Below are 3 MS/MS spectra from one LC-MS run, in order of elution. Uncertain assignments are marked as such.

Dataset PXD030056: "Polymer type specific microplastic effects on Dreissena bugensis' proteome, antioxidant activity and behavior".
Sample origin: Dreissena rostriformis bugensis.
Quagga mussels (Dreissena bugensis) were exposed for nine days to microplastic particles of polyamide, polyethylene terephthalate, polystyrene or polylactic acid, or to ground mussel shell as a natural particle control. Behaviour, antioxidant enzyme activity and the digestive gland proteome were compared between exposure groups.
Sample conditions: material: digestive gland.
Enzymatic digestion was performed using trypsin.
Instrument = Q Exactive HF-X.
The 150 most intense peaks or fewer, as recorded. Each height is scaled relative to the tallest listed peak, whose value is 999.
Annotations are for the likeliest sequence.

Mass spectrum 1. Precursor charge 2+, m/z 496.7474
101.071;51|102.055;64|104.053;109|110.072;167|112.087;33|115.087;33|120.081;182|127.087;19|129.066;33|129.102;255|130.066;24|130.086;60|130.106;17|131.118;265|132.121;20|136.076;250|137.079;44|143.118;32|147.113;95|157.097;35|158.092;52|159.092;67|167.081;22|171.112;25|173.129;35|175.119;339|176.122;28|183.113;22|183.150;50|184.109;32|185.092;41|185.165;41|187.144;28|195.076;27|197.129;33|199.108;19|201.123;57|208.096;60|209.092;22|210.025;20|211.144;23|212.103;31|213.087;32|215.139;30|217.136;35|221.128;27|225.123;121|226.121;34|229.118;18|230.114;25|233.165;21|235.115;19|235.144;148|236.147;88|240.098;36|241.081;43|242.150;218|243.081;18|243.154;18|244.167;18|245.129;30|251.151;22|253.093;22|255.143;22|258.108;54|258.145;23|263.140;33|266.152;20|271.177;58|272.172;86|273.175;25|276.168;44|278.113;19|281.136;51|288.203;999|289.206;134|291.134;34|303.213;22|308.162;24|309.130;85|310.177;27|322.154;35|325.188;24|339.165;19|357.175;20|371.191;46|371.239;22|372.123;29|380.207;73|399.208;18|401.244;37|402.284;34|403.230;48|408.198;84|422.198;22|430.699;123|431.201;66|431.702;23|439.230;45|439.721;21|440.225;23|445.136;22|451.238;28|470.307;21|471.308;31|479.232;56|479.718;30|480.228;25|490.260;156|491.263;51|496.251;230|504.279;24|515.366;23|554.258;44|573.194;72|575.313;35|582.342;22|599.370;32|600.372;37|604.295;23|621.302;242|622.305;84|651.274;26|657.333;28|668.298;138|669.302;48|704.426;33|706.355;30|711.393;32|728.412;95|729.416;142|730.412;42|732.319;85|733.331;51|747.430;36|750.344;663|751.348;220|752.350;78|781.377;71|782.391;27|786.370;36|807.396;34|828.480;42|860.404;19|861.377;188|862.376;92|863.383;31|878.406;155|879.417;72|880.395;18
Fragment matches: 112.087 -> imm. R-NH3 | 136.076 -> imm. Y | 137.079 -> imm. Y isotope | 158.092 -> y1-NH3 | 175.119 -> y1 | 176.122 -> y1 isotope | 184.109 -> a2 | 195.076 -> b2-NH3 | 212.103 -> b2 | 276.168 -> y2 | 308.162 -> b3-NH3 | 325.188 -> b3 | 422.198 -> b4-NH3 | 439.230 -> b4 | 439.721 -> y7^2+ | 440.225 -> y7^2+ isotope | 554.258 -> b5 | 651.274 -> y5-NH3 | 668.298 -> y5 | 669.302 -> y5 isotope | 781.377 -> y6
Best match: NPLNDYTR 80%

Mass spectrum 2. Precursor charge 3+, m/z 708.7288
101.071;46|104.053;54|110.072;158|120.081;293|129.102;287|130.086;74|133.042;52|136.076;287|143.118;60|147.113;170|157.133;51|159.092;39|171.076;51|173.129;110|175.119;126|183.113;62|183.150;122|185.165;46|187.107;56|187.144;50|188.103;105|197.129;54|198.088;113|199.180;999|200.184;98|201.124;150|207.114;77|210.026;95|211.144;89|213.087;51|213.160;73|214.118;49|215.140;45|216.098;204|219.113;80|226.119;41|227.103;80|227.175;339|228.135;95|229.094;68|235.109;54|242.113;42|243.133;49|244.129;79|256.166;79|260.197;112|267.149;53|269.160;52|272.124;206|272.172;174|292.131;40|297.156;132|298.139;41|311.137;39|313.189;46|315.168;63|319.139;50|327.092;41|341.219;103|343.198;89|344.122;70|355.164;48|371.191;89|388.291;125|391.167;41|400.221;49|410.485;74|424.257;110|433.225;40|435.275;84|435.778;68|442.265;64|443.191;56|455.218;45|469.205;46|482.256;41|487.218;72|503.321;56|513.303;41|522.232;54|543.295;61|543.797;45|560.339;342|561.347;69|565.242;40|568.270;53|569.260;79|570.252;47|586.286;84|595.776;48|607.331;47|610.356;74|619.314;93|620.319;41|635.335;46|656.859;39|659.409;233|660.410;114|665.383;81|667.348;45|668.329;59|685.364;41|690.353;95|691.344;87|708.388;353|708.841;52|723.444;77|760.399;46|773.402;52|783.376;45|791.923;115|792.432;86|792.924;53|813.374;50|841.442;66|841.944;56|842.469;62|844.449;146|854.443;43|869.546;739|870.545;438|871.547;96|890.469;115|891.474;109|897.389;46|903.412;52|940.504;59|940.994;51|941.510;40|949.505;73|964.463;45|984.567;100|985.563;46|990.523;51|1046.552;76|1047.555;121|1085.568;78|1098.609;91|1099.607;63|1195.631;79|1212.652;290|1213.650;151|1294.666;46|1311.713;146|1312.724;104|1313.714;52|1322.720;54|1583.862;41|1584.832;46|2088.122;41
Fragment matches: 129.102 -> y1-H2O | 130.086 -> y1-NH3 | 147.113 -> y1 | 199.180 -> a2 | 200.184 -> a2 isotope | 227.175 -> b2 | 260.197 -> y2 | 272.124 -> int. VGD | 297.156 -> int. NTV-H2O | 313.189 -> int. VVN | 315.168 -> int. NTV | 341.219 -> b3 | 344.122 -> int. NND | 371.191 -> int. VGDV | 388.291 -> y3 | 400.221 -> int. VGDK | 424.257 -> b4-H2O | 435.275 -> y8^2+ | 435.778 -> y8^2+ isotope | 442.265 -> b4 | 503.321 -> y4 | 560.339 -> y5 | 561.347 -> y5 isotope | 610.356 -> int. PIVGDK | 659.409 -> y6 | 660.410 -> y6 isotope | 791.923 -> y15^2+ | 869.546 -> y8 | 870.545 -> y8 isotope | 871.547 -> y8 2nd isotope | 940.504 -> y18-NH3^2+ | 984.567 -> y9 | 985.563 -> y9 isotope | 1098.609 -> y10 | 1099.607 -> y10 isotope | 1195.631 -> y11-NH3 | 1212.652 -> y11 | 1213.650 -> y11 isotope | 1311.713 -> y12 | 1312.724 -> y12 isotope
Best match: LINTVGDVVNNDPIVGDKLK via the M+1 peak 99%

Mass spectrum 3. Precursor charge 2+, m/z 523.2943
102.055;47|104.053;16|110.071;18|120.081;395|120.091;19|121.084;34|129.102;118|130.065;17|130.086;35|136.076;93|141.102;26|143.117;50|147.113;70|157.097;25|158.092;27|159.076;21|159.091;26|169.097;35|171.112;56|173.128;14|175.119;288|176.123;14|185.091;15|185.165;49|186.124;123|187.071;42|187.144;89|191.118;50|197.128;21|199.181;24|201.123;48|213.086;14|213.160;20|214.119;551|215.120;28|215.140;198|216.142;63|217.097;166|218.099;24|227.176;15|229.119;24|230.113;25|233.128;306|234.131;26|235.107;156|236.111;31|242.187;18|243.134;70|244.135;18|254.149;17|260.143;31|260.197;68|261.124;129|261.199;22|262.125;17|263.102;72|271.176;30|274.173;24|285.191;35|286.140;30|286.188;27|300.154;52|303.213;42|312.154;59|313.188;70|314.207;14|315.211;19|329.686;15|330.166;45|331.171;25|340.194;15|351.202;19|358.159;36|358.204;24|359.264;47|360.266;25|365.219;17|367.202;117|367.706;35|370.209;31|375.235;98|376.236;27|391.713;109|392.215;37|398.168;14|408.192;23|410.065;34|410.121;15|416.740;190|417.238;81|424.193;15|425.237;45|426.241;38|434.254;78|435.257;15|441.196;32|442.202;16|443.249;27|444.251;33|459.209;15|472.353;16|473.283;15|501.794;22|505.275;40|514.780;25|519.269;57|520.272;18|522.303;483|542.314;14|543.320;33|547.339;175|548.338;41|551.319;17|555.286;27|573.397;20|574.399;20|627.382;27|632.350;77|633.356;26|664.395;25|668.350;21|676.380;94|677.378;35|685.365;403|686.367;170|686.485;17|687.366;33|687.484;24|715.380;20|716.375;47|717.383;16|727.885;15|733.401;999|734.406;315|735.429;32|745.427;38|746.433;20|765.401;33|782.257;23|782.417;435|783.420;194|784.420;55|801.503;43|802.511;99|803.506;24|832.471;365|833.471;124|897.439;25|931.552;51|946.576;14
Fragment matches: 102.055 -> imm. E | 104.053 -> imm. M | 158.092 -> y1-NH3 | 175.119 -> y1 | 176.123 -> y1 isotope | 186.124 -> a2 | 214.119 -> b2 | 215.120 -> b2 isotope | 274.173 -> y4^2+ | 285.191 -> a3 | 286.140 -> int. VGE | 286.188 -> y2-NH3 | 300.154 -> int. GEI | 303.213 -> y2 | 313.188 -> b3 | 329.686 -> y5-H2O^2+ | 367.202 -> y6^2+ | 367.706 -> y6^2+ isotope | 370.209 -> b4 | 416.740 -> y7^2+ | 417.238 -> y7^2+ isotope | 434.254 -> y3 | 435.257 -> y3 isotope | 473.283 -> y8^2+ | 514.780 -> parent-NH3^2+ | 547.339 -> y4 | 548.338 -> y4 isotope | 676.380 -> y5 | 677.378 -> y5 isotope | 716.375 -> y6-NH3 | 717.383 -> y6-NH3 isotope | 733.401 -> y6 | 734.406 -> y6 isotope | 832.471 -> y7 | 833.471 -> y7 isotope
Best match: (carb)-GLVGEIMKR 80%